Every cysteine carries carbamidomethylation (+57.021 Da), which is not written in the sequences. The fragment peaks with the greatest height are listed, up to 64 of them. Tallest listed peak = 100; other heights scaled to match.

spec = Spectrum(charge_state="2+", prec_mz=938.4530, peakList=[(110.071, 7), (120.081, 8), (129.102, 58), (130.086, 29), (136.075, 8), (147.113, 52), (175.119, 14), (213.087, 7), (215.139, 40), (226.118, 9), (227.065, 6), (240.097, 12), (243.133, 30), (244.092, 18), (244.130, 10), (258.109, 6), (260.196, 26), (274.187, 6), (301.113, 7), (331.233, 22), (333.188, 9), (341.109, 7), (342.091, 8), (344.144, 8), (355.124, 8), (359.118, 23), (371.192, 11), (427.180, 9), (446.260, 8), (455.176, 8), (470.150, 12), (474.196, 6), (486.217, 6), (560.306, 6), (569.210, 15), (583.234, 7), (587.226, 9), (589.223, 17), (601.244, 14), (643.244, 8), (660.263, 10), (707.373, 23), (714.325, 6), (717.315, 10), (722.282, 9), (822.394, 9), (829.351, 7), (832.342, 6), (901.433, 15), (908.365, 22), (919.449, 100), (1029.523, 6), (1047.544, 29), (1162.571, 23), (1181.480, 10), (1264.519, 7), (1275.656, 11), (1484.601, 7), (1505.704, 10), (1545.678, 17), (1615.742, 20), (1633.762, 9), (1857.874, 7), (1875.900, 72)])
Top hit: LEQDDLDKPDFNDALK [firm, 99%]
Mods: none
Calculated mass: 1874.8898 Da
Matched intensity: 78%
Bond coverage: 14 of 15
Stretches of unproven order: L1-E2
Peak labels:
919.449	y8
1875.900	precursor
129.102	y1-H2O
147.113	y1
215.139	a2
243.133	b2
130.086	y1-NH3
1047.544	y9
260.196	y2
359.118	int(QDD)
707.373	y6
1162.571	y10
331.233	y3
1615.742	y14-H2O
244.092	int(QD)
1545.678	b13
589.223	int(PDFND)
901.433	y8-H2O
601.244	b5
240.097	int(EQ-H2O)
1275.656	y11
371.192	b3
1505.704	y13
244.130	int(DK)
660.263	int(PDFNDA)
822.394	y7
1633.762	y14
120.081	imm(F)
344.144	int(DDL)
446.260	y4
213.087	int(PD)
829.351	b7
301.113	int(NDA)
583.234	b5-H2O
714.325	b6
486.217	b4
560.306	y5
474.196	int(PDFN)
258.109	int(EQ)
1029.523	y9-H2O

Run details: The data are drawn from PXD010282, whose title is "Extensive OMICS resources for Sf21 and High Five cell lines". Organisms in this study: Spodoptera frugiperda and Trichoplusia ni. Sample conditions: strain: Sf21; material: cells; extract: tryptic peptides, high pH reversed-phase prefractionated; method: MaxQuant Andromeda peak list, HCD FTMS. Enzyme: trypsin. Fragment m/z values are singly charged equivalents where a charge could be assigned, and as recorded otherwise.